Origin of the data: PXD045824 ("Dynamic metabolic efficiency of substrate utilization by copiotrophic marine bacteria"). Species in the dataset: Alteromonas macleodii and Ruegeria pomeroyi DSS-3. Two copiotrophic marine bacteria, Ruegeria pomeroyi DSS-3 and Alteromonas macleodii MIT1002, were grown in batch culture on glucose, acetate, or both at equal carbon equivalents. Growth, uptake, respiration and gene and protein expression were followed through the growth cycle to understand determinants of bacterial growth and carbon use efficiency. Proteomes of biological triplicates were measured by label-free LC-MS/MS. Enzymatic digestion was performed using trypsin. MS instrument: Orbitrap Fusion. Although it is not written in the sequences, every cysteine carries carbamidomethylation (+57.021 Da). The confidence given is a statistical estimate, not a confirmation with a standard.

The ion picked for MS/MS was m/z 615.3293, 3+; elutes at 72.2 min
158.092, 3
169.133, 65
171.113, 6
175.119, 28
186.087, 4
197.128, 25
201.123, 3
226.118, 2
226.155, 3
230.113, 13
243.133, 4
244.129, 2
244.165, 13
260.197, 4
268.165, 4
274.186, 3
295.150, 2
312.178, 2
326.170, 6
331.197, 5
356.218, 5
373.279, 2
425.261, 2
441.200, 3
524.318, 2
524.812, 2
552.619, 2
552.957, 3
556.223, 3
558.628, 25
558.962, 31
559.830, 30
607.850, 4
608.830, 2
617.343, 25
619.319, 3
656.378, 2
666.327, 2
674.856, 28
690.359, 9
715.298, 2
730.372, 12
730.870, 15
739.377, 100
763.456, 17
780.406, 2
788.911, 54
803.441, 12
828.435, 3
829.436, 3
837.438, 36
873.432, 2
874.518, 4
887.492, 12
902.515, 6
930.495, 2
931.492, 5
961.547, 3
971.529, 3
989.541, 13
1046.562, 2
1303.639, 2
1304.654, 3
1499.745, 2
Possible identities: {"GLPVEDDAQRPGALLHR": "very strong"}
Modified residues: none | Precursor mass error: -2.2 ppm | Explained intensity: 76% | Backbone bonds with an ion: 10 of 16 | Protein match: Metal-binding protein (SPO2861, Q5LPI7) | Species: Ruegeria pomeroyi | Precursor neutral mass: 1842.966 Da | Stretches of unproven order: G1-L2, A8-R10, P11-L14
Fragment annotation:
158.092, 3 "y1-NH3"
169.133, 65 "internal-PV-CO"
171.113, 6 "b2"
175.119, 28 "y1"
186.087, 4 "?"
197.128, 25 "internal-PV"
201.123, 3 "?"
226.118, 2 "internal-PGA"
226.155, 3 "?"
230.113, 13 "?"
243.133, 4 "?"
244.129, 2 "?"
244.165, 13 "?"
260.197, 4 "?"
268.165, 4 "b3"
274.186, 3 "?"
295.150, 2 "y2-NH3"
312.178, 2 "y2"
326.170, 6 "internal-PVE"
331.197, 5 "?"
356.218, 5 "?"
373.279, 2 "?"
425.261, 2 "y3"
441.200, 3 "internal-PVED"
524.318, 2 "?"
524.812, 2 "?"
552.619, 2 "?"
552.957, 3 "?"
556.223, 3 "internal-PVEDD"
558.628, 25 "y15(3+)"
558.962, 31 "y15(3+)+i"
559.830, 30 "y10(2+)"
607.850, 4 "?"
608.830, 2 "y11-NH3(2+)"
617.343, 25 "y11(2+)"
619.319, 3 "?"
656.378, 2 "?"
666.327, 2 "?"
674.856, 28 "y12(2+)"
690.359, 9 "?"
715.298, 2 "?"
730.372, 12 "y13-H2O(2+)"
730.870, 15 "y13-NH3(2+)"
739.377, 100 "y13(2+)"
763.456, 17 "y7"
780.406, 2 "y14-NH3(2+)"
788.911, 54 "y14(2+)"
803.441, 12 "?"
828.435, 3 "y15-H2O(2+)"
829.436, 3 "?"
837.438, 36 "y15(2+)"
873.432, 2 "?"
874.518, 4 "?"
887.492, 12 "?"
902.515, 6 "?"
930.495, 2 "?"
931.492, 5 "?"
961.547, 3 "?"
971.529, 3 "?"
989.541, 13 "?"
1046.562, 2 "?"
1303.639, 2 "?"
1304.654, 3 "?"
1499.745, 2 "?"